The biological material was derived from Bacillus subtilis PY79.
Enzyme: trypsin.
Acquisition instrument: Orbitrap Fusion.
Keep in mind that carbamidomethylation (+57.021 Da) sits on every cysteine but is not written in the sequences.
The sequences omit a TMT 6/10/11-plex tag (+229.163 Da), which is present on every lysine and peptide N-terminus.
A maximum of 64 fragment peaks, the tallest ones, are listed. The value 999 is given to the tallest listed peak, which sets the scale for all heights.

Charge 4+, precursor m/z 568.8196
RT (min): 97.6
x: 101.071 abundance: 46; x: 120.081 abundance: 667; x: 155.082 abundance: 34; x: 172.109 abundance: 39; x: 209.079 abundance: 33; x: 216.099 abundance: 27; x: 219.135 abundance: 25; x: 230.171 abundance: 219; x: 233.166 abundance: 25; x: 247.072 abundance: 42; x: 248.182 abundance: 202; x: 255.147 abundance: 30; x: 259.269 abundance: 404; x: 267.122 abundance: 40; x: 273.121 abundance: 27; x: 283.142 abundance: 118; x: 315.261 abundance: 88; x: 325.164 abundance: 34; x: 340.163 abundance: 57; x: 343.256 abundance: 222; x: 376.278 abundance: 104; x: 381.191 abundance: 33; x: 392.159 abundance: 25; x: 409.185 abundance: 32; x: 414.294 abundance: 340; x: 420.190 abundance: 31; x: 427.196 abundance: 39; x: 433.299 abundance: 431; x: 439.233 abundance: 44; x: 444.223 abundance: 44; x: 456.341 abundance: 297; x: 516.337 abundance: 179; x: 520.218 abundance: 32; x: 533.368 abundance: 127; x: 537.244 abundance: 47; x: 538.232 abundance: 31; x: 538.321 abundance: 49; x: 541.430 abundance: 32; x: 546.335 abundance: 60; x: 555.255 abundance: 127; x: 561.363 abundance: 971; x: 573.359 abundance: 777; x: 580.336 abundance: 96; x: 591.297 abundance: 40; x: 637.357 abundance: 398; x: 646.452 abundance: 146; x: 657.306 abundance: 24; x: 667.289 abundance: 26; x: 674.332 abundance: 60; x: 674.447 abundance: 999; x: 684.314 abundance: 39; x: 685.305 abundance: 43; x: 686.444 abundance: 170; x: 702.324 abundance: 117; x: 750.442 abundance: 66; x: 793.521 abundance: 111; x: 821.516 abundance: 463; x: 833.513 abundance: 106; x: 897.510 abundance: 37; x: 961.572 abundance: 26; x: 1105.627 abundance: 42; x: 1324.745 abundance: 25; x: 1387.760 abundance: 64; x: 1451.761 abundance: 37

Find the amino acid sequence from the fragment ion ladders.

A neutral mass of 2271.249 Da follows from the precursor at m/z 568.8196 with charge 4+.

y ions, from the C-terminus, starting at water plus a proton (19.018):
y1 376.278: +357.260 = K(+229.16)
y2 433.299: +57.021 = G
y3 580.336: +147.037 = M(+15.99)
y4 637.357: +57.021 = G
y5 750.442: +113.085 = L/I
y6 897.510: +147.068 = F
y 1451.761: +554.251 = a gap of unknown composition
How far from the last y ion to MH+? 820.50 = a gap of unknown composition

Stepping through the b ions from the N-terminus, beginning from a proton (1.007):
b1 343.256: +342.249 = L/I with the terminal +229.16
b2 414.294: +71.038 = A
b3 561.363: +147.069 = F
b4 674.447: +113.084 = L/I
b5 821.516: +147.069 = F

Reading, N- to C-terminus: LAFLF[554.251 Da]FLGM(ox)GK (unresolved stretches are given as masses). Mass does not tell L from I, so L stands for either.

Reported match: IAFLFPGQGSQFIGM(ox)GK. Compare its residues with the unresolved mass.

Gap 554.251 -> PGQGSQ (554.245)
Whole peptide: calculated 2271.249 Da, measured 2271.249.

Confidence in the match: almost certain
Assigned peaks:
101.071	imm. Q
120.081	imm. F
155.082	internal-PG
216.099	internal-SQ
230.171	whole tag
273.121	internal-QGS
283.142	internal-PGQ
315.261	a1+
340.163	internal-PGQG
343.256	b1+
376.278	y1+
414.294	b2+
420.190	internal-GSQF
427.196	internal-PGQGS
433.299	y2+
516.337	y3-CH4SO+
533.368	a3+
555.255	internal-PGQGSQ
561.363	b3+
573.359	y4-CH4SO+
580.336	y3+
637.357	y4+
646.452	a4+
674.447	b4+
686.444	y5-CH4SO+
750.442	y5+
793.521	a5+
821.516	b5+
833.513	y6-CH4SO+
897.510	y6+
961.572	y7-CH4SO+
1105.627	y9-CH4SO+
1387.760	y12-CH4SO+
1451.761	y12+